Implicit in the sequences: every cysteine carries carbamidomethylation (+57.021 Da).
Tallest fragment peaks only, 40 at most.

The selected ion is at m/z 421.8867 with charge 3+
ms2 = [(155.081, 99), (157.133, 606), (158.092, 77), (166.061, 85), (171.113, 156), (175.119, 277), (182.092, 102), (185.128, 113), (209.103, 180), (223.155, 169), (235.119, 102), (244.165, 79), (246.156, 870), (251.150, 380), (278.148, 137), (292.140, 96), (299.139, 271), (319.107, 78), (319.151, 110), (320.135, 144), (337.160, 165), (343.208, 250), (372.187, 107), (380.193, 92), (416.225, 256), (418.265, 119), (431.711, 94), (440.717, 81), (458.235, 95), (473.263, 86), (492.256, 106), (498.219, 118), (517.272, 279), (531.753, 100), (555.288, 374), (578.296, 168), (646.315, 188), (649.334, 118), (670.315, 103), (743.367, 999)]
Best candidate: ALQAHPGVEDAR (99%)
Mods: none
Intensity explained: 53%
Cleavages seen: 6 of 11
Source protein: Copper-translocating P-type ATPase (SPO3520, Q5LMP3)
Protein positions: 51-62
Protein's organism: Ruegeria pomeroyi
Neutral mass: 1262.638 Da
Stretches of unproven order: A1-L2, Q3-A4, G7-D10
Fragment assignments: {"175.12": "y1", "246.16": "y2", "646.32": "y6", "743.37": "y7", "372.19": "y7^2+", "440.72": "y8^2+", "185.13": "b2", "158.09": "y1-NH3", "431.71": "y8-H2O^2+", "531.75": "y10-NH3^2+", "157.13": "a2", "155.08": "internal PG", "209.10": "internal AH", "235.12": "internal HP", "292.14": "internal HPG", "337.16": "internal QAH", "498.22": "internal PGVED"}

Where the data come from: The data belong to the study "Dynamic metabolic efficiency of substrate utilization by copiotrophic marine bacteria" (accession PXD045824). The study covers Alteromonas macleodii and Ruegeria pomeroyi DSS-3. Experimental condition: strain: DSS-3; material: cells; medium: glucose + acetate. Protease for the digest: trypsin. Measured on Orbitrap Fusion.